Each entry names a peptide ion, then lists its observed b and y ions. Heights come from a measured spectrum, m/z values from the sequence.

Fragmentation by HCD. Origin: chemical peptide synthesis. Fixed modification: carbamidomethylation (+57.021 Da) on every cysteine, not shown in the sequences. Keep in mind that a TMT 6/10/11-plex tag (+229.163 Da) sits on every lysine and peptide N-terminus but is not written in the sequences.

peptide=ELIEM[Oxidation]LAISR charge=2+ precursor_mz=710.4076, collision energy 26
175.119 (67) = y1 | 262.151 (20) = y2 | 359.213 (100) = b1 | 446.272 (21) = y4 |
472.297 (59) = b2 | 585.381 (42) = b3 | 706.392 (45) = y6 | 714.424 (74) = b4 |
835.434 (24) = y7 | 861.459 (28) = b5 | 948.518 (47) = y8 | 1045.580 (52) = b7 |
1061.602 (63) = y9 | 1158.664 (58) = b8 | 1245.696 (26) = b9

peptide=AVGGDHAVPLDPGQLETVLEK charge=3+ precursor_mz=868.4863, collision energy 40
301.207 (8) = b1 | 376.276 (31) = y1 | 383.706 (90) = b6^2+ | 400.276 (9) = b2 |
419.224 (43) = b7^2+ | 457.297 (3) = b3 | 468.759 (11) = b8^2+ | 505.318 (22) = y2 |
514.319 (5) = b4 | 618.402 (32) = y3 | 629.346 (100) = b5 | 631.341 (5) = b11^2+ |
671.893 (2) = y10^2+ | 708.378 (1) = b13^2+ | 717.471 (14) = y4 | 766.405 (36) = b6 |
818.518 (21) = y5 | 837.442 (40) = b7 | 936.510 (22) = b8 | 947.561 (15) = y6 |
1060.645 (11) = y7 | 1146.647 (1) = b10 | 1188.704 (1) = y8 | 1245.725 (2) = y9 |
1261.674 (5) = b11 | 1342.778 (14) = y10 | 1457.805 (1) = y11

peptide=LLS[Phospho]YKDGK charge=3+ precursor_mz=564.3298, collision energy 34
343.254 (53) = b1 | 376.276 (22) = y1 | 433.297 (92) = y2 | 453.295 (19) = y4^2+ |
456.338 (30) = b2 | 534.826 (100) = y5^2+ | 548.324 (30) = y3 | 572.333 (11) = b5^2+ |
629.846 (17) = b6^2+ | 674.868 (2) = y7^2+

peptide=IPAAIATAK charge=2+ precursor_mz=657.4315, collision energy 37
343.254 (100) = b1 | 376.276 (19) = y1 | 440.307 (2) = b2 | 447.313 (14) = y2 |
486.308 (3) = y8^2+ | 511.344 (5) = b3 | 548.361 (18) = y3 | 582.381 (8) = b4 |
619.398 (24) = y4 | 695.465 (4) = b5 | 732.482 (8) = y5 | 766.502 (3) = b6 |
803.519 (6) = y6 | 867.550 (2) = b7 | 874.556 (4) = y7 | 971.609 (54) = y8

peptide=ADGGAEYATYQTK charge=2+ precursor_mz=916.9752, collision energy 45
301.207 (44) = b1 | 376.276 (34) = y1 | 416.234 (100) = b2 | 473.256 (20) = b3 |
477.323 (25) = y2 | 530.277 (46) = b4 | 601.314 (49) = b5 | 605.382 (11) = y3 |
730.357 (100) = b6 | 768.445 (5) = y4 | 893.420 (36) = b7 | 964.457 (18) = b8 |
1065.505 (5) = b9

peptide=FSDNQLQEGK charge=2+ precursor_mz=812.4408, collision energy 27
376.276 (14) = y1 | 377.239 (37) = b1 | 433.297 (68) = y2 | 464.271 (9) = b2 |
562.340 (26) = y3 | 579.298 (100) = b3 | 690.398 (29) = y4 | 693.341 (11) = b4 |
821.399 (24) = b5 | 931.541 (7) = y6 | 934.483 (22) = b6 | 1045.584 (70) = y7 |
1062.542 (14) = b7 | 1160.611 (6) = y8 | 1191.584 (35) = b8 | 1247.643 (22) = y9 |
1248.606 (12) = b9

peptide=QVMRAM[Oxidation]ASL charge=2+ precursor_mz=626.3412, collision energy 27
132.102 (11) = y1 | 219.134 (57) = y2 | 290.171 (18) = y3 | 358.229 (100) = b1 |
372.723 (30) = b4^2+ | 408.242 (15) = b5^2+ | 457.297 (46) = b2 | 481.759 (24) = b6^2+ |
517.278 (46) = b7^2+ | 560.794 (96) = b8^2+ | 588.338 (35) = b3 | 744.439 (12) = b4 |
795.385 (20) = y7 | 894.454 (34) = y8 | 1033.548 (43) = b7

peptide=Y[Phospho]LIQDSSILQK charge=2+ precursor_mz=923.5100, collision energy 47
376.276 (31) = y1 | 473.200 (100) = b1 | 504.334 (16) = y2 | 586.284 (42) = b2 |
617.418 (12) = y3 | 699.368 (21) = b3 | 730.502 (2) = y4 | 827.427 (8) = b4 |
904.567 (2) = y6 | 942.453 (12) = b5 | 1029.486 (2) = b6

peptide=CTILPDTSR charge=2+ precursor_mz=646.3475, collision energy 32
175.119 (27) = y1 | 262.151 (3) = y2 | 363.199 (100) = y3 | 390.201 (19) = b1 |
478.226 (1) = y4 | 491.249 (14) = b2 | 575.278 (16) = y5 | 604.333 (34) = b3 |
688.362 (10) = y6 | 717.417 (62) = b4 | 801.446 (8) = y7 | 902.494 (18) = y8 |
929.496 (61) = b6 | 1030.544 (4) = b7 | 1117.576 (7) = b8

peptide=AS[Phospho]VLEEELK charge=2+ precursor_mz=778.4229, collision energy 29
301.207 (63) = b1 | 376.276 (95) = y1 | 468.206 (59) = b2 | 489.360 (79) = y2 |
567.274 (22) = b3 | 618.402 (51) = y3 | 680.358 (48) = b4 | 747.445 (72) = y4 |
809.401 (37) = b5 | 876.488 (63) = y5 | 938.443 (21) = b6 | 989.572 (100) = y6 |
1067.486 (20) = b7 | 1088.640 (84) = y7 | 1180.570 (15) = b8 | 1255.638 (9) = y8

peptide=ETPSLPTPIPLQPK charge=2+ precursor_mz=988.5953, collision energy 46
359.213 (69) = b1 | 376.276 (28) = y1 | 460.260 (55) = b2 | 473.328 (100) = y2 |
557.313 (4) = b3 | 601.387 (5) = y3 | 644.345 (52) = b4 | 714.471 (2) = y4 |
757.429 (30) = b5 | 811.524 (12) = y5 | 854.482 (2) = b6 | 955.530 (7) = b7

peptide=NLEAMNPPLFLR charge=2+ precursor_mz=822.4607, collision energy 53
175.119 (51) = y1 | 288.203 (8) = y2 | 344.213 (100) = b1 | 435.271 (3) = y3 |
457.297 (38) = b2 | 548.355 (1) = y4 | 586.340 (87) = b3 | 645.408 (4) = y5 |
657.377 (54) = b4 | 742.461 (7) = y6 | 788.417 (16) = b5 | 856.504 (2) = y7 |
902.460 (13) = b6 | 1058.582 (2) = y9